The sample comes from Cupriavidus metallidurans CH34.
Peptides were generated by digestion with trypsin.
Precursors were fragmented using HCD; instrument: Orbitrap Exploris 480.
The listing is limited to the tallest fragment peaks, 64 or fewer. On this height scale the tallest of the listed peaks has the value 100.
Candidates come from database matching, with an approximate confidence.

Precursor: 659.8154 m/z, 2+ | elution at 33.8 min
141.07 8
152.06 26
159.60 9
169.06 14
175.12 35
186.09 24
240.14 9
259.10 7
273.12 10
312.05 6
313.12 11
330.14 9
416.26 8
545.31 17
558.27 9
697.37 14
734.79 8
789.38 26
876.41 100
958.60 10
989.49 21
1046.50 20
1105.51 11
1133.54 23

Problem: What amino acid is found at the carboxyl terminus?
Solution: Arginine (R)

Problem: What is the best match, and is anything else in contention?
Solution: ANSGLSEDEIQR
Confidence: 99%

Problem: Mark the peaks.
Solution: b2-17 = 169.06, y1 = 175.12, b2 = 186.09, NSG internal = 259.10, b3 = 273.12, b4-17 = 313.12, b4 = 330.14, y3 = 416.26, y4 = 545.31, y10-18^2 = 558.27, y6 = 789.38, y7 = 876.41, y8 = 989.49, y9 = 1046.50, y10 = 1133.54

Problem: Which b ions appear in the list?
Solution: b2, b3 and b4.

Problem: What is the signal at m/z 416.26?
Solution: At m/z 416.26 the ion is y3, which denotes the last 3 residues (IQR), charge 1+.

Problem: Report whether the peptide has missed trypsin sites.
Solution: None were missed.

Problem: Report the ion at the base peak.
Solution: m/z 876.41 is assigned as y7, that is, the last 7 residues (SEDEIQR), charge 1+.